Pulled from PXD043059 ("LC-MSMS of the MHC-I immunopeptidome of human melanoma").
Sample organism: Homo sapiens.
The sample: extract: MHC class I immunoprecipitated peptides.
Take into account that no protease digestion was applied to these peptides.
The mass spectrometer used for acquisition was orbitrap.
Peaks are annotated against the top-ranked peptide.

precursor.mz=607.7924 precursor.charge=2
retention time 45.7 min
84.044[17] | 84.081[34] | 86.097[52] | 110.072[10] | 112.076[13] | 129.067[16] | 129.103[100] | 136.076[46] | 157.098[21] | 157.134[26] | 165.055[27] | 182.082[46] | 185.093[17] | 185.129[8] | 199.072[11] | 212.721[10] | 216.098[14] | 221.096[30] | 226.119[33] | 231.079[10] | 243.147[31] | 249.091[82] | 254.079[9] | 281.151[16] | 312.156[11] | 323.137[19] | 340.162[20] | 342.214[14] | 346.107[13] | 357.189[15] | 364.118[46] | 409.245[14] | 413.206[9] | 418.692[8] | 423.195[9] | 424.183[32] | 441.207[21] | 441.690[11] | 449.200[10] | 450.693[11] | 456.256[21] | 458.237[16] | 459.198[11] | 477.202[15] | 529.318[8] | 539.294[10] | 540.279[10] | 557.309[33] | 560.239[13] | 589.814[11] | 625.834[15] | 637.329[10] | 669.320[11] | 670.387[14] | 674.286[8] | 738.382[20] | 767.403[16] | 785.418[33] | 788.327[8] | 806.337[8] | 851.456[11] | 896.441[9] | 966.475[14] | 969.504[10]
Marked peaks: 182.082 y1, 281.151 y2, 409.245 y3, 637.329 y5, 738.382 y6, 851.456 y7, 249.091 b2, 364.118 b3, 477.202 b4, 806.337 b7, 185.093 b2-64, 231.079 b2-18, 346.107 b3-18, 413.206 b4-64, 560.239 b5-18, 674.286 b6-18, 788.327 b7-18, 969.504 b9-64, 221.096 a2, 342.214 int NKV, 357.189 int NNK, 456.256 int NNKV, 458.237 int TNNK, 84.081 imm K-17, 86.097 imm L/I, 136.076 imm Y
ID: M[+15.9949]TDLTNNKVY [firm]
PTMs: oxidation on M1 | Elemental formula: C51H83N13O19S | Theoretical neutral mass: 1213.5649 Da | Backbone bonds with an ion: 7 of 9 | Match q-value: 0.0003 | Source protein: Serine/threonine-protein kinase PLK2 (PLK2, Q9NYY3) | Position in protein: 99-108 | Taxon: Homo sapiens | Measured neutral mass: 1213.570 Da